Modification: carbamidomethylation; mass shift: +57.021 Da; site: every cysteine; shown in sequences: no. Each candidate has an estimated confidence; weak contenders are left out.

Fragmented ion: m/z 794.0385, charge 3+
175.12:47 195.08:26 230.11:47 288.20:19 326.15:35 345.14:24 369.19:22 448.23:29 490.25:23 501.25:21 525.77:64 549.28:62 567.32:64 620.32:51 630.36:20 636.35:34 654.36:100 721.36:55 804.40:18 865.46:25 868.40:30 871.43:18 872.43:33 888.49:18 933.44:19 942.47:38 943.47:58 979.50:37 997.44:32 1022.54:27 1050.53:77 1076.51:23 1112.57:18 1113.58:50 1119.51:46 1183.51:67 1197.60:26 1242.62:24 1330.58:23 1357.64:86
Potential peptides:
* RPDVVSPGGNAFGEEM[Oxidation]TATCLR - 99%
Modified residues: oxidation on M16
Theoretical neutral mass: 2379.0947 Da
Intensity explained: 67%
Backbone bonds with an ion: 15 of 21
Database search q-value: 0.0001
Observed mass: 2379.094 Da
Residues the ladder does not order: R1-D3, P7-G9, G13-E14
Ions assigned: y1 at 175.12 | y2 at 288.20 | y3 at 448.23 | y4 at 549.28 | y5 at 620.32 | y6 at 721.36 | y7 at 868.40 | y8 at 997.44 | y10 at 1183.51 | y11 at 1330.58 | b3 at 369.19 | b5 at 567.32 | b6 at 654.36 | b9 at 865.46 | b10 at 979.50 | b10++ at 490.25 | b11 at 1050.53 | b11++ at 525.77 | b12 at 1197.60 | y7-CH4SO at 804.40 | y8-CH4SO at 933.44 | y10-CH4SO at 1119.51 | b6-H2O at 636.35 | a11 at 1022.54 | internal PGGN at 326.15
Another precursor seems to contribute: TQDEGLAQELYYR (2+, m/z 793.38): b2 at 230.11 | b3 at 345.14 | y3 at 501.25 | y6 at 871.43 | y7 at 942.47 | y9 at 1112.57

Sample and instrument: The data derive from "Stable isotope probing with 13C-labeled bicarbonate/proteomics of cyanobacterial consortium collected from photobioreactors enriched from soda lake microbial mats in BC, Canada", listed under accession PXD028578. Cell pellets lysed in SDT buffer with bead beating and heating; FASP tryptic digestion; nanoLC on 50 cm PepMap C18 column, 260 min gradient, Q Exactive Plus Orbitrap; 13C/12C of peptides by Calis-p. The sample: organism: cyanobacterial consortium (Candidatus Phormidium alkaliphilum with heterotrophic bacteria); material: cell pellet; treatment: 13C-bicarbonate (2% 13C); setting: stirred photobioreactor, 16:8 h light:dark. The protease used was trypsin. The method of fragmentation was HCD.